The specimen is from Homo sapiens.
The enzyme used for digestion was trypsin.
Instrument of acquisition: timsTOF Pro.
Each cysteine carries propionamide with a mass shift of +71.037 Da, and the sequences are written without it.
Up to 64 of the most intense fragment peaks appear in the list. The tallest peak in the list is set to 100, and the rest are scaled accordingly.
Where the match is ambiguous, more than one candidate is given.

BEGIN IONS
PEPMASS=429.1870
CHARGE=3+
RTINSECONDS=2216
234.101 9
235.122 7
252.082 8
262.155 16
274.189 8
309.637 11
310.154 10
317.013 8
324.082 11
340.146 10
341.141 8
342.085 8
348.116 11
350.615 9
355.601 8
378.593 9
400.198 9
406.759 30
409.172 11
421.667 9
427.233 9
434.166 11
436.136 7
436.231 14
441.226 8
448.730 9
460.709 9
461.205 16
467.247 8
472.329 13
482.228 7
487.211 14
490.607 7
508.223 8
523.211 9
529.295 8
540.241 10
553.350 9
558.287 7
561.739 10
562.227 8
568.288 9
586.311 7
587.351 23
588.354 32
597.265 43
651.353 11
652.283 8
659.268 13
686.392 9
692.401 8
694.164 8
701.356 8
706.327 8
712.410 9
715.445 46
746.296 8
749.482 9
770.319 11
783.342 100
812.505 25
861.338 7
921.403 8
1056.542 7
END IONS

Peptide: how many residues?
Length: 10 residues.

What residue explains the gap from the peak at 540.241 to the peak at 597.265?
gap=57.024; residue=glycine (G); residue mass=57.021

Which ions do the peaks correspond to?
262.155 -> y2 +SR, 540.241 -> y4 +YD, 597.265 -> y5 +G, 783.342 -> y6 +W, 460.709 -> y7++ +H, 561.739 -> y9++ +AM, 746.296 -> b6, 523.211 -> y4-NH3, 340.146 -> int. AMH

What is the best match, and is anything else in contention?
{"YAMHWGYDSR": "99%"}